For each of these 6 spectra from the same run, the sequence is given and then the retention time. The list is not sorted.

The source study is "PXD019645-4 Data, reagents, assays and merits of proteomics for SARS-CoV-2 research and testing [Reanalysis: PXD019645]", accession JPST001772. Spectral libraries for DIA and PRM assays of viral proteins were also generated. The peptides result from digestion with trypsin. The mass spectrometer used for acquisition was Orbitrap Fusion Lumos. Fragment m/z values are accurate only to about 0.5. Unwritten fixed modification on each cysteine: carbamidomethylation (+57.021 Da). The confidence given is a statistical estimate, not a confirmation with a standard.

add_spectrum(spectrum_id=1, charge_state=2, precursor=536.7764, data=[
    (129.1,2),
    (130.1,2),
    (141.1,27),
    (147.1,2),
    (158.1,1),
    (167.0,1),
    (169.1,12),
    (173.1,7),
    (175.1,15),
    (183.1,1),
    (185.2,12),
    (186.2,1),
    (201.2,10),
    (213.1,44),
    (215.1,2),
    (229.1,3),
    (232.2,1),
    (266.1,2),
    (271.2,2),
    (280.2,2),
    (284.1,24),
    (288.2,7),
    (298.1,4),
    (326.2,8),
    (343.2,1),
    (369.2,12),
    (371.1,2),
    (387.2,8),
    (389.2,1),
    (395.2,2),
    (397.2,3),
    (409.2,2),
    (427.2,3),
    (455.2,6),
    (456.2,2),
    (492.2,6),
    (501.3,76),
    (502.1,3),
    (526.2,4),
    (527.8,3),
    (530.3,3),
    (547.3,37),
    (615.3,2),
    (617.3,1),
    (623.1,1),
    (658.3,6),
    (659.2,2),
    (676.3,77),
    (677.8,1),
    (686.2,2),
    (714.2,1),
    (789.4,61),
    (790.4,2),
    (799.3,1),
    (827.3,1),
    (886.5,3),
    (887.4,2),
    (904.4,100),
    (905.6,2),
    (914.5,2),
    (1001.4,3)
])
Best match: APDIECVLR (secure, 99%)
Peak labels: 141.1 = a2 | 169.1 = b2 | 175.1 = y1 | 266.1 = b3-18 | 271.2 = y2-17 | 284.1 = b3 | 288.2 = y2 | 369.2 = y3-18 or a4 | 387.2 = y3 | 397.2 = b4 | 492.2 = y8-18^2 | 501.3 = y8^2 | 526.2 = b5 | 527.8 = parent-18^2 | 530.3 = y4-17 | 547.3 = y4 | 676.3 = y5 | 686.2 = b6 | 789.4 = y6 | 790.4 = y6 13C | 886.5 = y7-18 | 904.4 = y7 | 1001.4 = y8
RT: 10.1 min

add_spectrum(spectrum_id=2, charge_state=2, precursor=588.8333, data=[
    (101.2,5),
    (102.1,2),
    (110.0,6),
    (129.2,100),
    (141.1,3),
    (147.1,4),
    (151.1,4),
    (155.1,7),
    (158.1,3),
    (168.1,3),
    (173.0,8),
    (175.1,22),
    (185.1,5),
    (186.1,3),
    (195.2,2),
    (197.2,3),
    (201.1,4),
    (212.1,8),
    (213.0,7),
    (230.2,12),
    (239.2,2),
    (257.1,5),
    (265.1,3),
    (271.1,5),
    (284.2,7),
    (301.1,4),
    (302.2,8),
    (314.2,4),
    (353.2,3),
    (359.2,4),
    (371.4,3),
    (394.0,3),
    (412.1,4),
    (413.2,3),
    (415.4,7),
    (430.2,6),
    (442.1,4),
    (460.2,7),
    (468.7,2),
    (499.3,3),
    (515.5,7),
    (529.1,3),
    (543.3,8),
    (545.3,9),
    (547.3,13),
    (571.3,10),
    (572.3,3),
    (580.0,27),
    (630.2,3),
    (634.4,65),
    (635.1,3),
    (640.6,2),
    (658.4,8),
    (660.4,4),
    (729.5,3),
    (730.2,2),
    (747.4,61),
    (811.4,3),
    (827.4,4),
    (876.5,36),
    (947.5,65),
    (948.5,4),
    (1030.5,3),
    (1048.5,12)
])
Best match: KTAEISSTALR (secure, 99%)
Peak labels: 101.2 = a1 | 158.1 = y1-17 | 175.1 = y1 | 212.1 = b2-18 | 230.2 = b2 | 271.1 = y2-17 | 284.2 = b3-17 | 301.1 = b3 | 359.2 = y3 | 412.1 = b4-18 | 430.2 = b4 | 460.2 = y4 | 543.3 = b5 | 547.3 = y5 | 580.0 = parent-18^2 | 634.4 = y6 | 729.5 = y7-18 | 747.4 = y7 | 876.5 = y8 | 947.5 = y9 | 948.5 = y9 13C | 1030.5 = y10-18 | 1048.5 = y10
RT: 4.8 min

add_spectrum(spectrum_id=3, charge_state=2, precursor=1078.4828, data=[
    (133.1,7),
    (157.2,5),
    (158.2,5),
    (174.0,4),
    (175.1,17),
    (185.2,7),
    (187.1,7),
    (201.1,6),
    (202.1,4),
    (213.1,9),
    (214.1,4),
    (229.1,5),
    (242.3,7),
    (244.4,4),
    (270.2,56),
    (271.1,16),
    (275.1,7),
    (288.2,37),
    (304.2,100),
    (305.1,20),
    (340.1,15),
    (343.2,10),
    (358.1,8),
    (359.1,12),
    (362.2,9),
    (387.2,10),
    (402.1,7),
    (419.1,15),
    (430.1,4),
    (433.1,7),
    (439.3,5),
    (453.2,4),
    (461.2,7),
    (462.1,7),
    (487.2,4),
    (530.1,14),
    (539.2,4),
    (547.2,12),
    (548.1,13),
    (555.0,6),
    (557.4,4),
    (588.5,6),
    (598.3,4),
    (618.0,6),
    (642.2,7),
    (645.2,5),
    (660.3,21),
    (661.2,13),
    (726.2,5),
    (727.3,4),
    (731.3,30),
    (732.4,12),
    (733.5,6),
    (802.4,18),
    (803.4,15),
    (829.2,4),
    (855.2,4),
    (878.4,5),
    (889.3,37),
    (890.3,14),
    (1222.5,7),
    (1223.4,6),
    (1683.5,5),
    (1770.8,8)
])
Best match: SSIVSNCSVDSMSAALQDER (secure, 99%)
Peak labels: 158.2 = y1-17 | 175.1 = b2 or y1 | 270.2 = b3-18 | 288.2 = b3 | 304.2 = y2 | 359.1 = a4 | 387.2 = b4 | 402.1 = y3-17 | 419.1 = y3 | 547.2 = y4 | 642.2 = y5-18 | 660.3 = y5 | 731.3 = y6 or b7-17 | 802.4 = y7 | 889.3 = y8 | 890.3 = y8 13C | 1222.5 = y11 | 1223.4 = y11 13C
RT: 11.1 min

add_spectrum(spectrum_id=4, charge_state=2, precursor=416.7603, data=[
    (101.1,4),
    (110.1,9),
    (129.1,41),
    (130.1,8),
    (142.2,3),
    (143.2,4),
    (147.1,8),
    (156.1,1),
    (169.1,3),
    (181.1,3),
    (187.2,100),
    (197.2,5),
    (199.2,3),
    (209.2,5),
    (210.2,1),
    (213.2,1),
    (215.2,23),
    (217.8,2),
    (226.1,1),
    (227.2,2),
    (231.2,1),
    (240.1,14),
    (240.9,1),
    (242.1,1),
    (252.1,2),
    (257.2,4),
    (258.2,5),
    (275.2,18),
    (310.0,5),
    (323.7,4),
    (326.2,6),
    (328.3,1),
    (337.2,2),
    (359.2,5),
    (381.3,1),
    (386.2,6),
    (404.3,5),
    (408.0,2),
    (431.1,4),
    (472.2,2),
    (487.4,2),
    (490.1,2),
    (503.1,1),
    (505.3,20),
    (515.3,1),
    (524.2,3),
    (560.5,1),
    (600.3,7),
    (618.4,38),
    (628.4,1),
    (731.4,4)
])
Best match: TLLTEKK (secure, 99%)
Peak labels: 129.1 = y1-18 | 147.1 = y1 | 187.2 = a2 | 197.2 = b2-18 | 215.2 = b2 | 257.2 = y2-18 | 258.2 = y2-17 | 275.2 = y2 | 386.2 = y3-18 | 404.3 = y3 | 505.3 = y4 | 600.3 = y5-18 | 618.4 = y5 | 731.4 = y6
RT: 3.2 min

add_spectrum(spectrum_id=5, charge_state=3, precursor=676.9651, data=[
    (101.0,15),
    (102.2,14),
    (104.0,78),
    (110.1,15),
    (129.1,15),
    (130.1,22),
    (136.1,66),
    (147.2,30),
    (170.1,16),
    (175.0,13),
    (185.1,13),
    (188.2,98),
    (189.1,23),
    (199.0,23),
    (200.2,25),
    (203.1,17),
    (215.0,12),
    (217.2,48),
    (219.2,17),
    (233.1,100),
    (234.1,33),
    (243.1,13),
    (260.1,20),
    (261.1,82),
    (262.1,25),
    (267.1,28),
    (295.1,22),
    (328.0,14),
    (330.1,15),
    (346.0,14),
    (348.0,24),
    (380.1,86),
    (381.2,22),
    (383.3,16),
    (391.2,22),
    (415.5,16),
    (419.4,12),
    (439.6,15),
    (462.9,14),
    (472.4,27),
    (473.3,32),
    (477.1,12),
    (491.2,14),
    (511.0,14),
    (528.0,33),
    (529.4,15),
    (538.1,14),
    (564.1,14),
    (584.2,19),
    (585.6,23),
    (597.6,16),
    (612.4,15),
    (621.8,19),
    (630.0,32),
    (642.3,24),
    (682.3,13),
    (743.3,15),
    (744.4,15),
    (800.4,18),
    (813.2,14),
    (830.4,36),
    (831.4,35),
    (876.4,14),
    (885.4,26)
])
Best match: MESEYMAQTQSTNHMIK (secure, 99%)
Peak labels: 104.0 = immonium M | 110.1 = immonium H | 129.1 = y1-18 | 130.1 = y1-17 | 136.1 = immonium Y | 147.2 = y1 | 233.1 = a2 | 243.1 = b2-18 or y2-17 | 260.1 = y2 | 261.1 = b2 | 330.1 = b3-18 | 348.0 = b3 | 391.2 = y3 | 477.1 = b4 | 528.0 = y4 | 630.0 = y11^2 | 642.3 = y5 | 743.3 = y6 | 830.4 = y7 | 885.4 = b15^2 or y15^2
RT: 6.8 min

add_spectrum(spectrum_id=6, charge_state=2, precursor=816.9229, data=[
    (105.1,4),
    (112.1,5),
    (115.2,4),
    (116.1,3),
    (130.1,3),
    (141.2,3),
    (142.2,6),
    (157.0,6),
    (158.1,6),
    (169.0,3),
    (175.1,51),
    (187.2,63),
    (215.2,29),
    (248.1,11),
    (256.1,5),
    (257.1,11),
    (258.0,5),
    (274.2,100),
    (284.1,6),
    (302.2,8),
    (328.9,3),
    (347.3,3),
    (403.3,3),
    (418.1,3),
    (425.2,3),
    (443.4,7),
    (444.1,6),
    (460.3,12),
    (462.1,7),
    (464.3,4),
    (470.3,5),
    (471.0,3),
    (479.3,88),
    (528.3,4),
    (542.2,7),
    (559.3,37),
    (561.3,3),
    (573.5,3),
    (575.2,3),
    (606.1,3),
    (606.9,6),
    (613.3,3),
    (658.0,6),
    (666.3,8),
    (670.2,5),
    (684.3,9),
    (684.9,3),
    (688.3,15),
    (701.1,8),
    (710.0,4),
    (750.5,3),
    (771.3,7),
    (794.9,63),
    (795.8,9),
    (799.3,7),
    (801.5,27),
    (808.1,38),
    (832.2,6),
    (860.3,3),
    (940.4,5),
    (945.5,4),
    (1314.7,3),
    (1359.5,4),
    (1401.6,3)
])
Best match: TLSCVDRLEVGEVR (secure, 99%)
Peak labels: 175.1 = y1 | 187.2 = a2 | 215.2 = b2 | 257.1 = y2-17 | 274.2 = y2 or a3 | 284.1 = b3-18 | 302.2 = b3 | 403.3 = y3 | 444.1 = b4-18 | 460.3 = y4 | 462.1 = b4 | 479.3 = y8^2 | 559.3 = y5 | 561.3 = b5 | 688.3 = y6 | 710.0 = y12^2 | 801.5 = y7 | 808.1 = parent-18^2 | 945.5 = b8 | 1314.7 = y11-17
RT: 8.6 min